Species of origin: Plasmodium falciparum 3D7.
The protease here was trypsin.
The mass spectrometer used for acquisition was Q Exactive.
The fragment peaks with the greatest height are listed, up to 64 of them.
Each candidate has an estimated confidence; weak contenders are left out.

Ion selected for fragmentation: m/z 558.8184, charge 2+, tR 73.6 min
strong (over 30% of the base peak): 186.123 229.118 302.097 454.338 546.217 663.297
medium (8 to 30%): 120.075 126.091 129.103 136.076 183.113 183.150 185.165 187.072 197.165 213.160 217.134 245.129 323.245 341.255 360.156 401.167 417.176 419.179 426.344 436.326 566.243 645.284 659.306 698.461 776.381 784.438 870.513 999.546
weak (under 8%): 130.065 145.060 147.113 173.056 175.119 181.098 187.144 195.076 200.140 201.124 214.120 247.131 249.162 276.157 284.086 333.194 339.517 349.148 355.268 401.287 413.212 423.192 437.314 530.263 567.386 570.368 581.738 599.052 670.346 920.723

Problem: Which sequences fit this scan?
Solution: KLVLPFN[+0.9840]GEV - high, 98%

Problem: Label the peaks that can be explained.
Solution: 145.060 int. N[+0.9840]G-CO, 173.056 int. N[+0.9840]G, 185.165 int. LV-CO, 187.072 int. GE, 213.160 int. LV, 217.134 int. PF-CO, 229.118 y2-H2O, 245.129 int. PF, 247.131 y2, 284.086 int. N[+0.9840]GE-H2O, 302.097 int. N[+0.9840]GE, 323.245 b3-H2O, 341.255 b3, 360.156 int. PFN[+0.9840], 401.167 y4-H2O, 417.176 int. PFN[+0.9840]G, 419.179 y4, 426.344 a4, 436.326 b4-H2O, 437.314 b4-NH3, 454.338 b4, 546.217 int. PFN[+0.9840]GE, 566.243 y5, 645.284 y6-H2O, 663.297 y6, 698.461 b6, 776.381 y7, 870.513 b8, 999.546 b9

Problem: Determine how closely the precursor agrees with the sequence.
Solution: By calculation the m/z is 558.8186, which means an error of -0.4 ppm.

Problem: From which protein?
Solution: ER lumen protein-retaining receptor (ERD2, Q76NM1), residues 212 to 221.

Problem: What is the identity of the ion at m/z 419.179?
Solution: The peak at m/z 419.179 is the ion y4, which here means the last 4 residues (NGEV), charge 1+.